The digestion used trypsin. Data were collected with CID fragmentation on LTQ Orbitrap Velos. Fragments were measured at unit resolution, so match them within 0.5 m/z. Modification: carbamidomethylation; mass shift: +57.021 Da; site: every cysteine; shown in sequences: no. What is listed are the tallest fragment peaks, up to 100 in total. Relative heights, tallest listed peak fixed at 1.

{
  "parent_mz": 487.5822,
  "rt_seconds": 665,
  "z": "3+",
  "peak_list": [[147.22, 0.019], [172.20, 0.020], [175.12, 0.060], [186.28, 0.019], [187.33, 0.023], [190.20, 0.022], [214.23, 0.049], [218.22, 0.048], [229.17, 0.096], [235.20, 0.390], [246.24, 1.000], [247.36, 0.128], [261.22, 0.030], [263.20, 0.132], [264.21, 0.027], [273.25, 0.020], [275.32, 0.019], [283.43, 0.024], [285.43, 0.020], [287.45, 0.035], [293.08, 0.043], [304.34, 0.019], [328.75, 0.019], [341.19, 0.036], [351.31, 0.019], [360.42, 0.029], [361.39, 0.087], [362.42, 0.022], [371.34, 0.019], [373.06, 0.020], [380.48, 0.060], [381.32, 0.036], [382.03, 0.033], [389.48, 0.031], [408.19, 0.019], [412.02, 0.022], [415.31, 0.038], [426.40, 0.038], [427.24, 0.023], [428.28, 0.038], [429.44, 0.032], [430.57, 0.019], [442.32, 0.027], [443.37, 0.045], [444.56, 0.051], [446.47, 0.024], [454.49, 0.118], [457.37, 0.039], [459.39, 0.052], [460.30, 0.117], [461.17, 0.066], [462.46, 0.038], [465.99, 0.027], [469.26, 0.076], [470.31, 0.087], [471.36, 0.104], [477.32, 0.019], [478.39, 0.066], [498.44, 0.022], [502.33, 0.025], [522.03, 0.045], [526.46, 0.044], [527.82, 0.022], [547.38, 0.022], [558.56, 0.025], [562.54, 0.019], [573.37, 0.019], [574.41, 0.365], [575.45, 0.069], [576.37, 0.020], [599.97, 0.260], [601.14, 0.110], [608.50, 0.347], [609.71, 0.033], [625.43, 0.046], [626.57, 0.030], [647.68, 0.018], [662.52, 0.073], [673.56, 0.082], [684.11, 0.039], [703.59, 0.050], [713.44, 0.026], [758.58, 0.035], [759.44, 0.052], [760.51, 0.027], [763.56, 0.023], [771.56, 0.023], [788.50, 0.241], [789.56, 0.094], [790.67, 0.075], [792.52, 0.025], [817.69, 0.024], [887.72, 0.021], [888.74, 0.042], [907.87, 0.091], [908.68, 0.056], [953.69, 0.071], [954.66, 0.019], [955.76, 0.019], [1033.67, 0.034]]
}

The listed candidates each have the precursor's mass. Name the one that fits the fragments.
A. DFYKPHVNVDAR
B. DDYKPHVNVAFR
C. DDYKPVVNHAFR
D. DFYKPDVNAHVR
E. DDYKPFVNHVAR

Answer A: DFYKPHVNVDAR. The counts of b and y ions that match are 16 for A, 7 for B, 7 for C, 7 for D and 8 for E.

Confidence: 0.99
Peak assignments:
246.24 → y2
361.39 → y3
460.30 → y4
574.41 → y5
454.49 → y8^2+
599.97 → y10^2+
263.20 → b2
788.50 → b6
608.50 → b10^2+
229.17 → y2-NH3
442.32 → y4-H2O
235.20 → a2
673.56 → y6 or y11^2+
362.42 → y3 isotope
575.45 → y5 isotope
789.56 → b6 isotope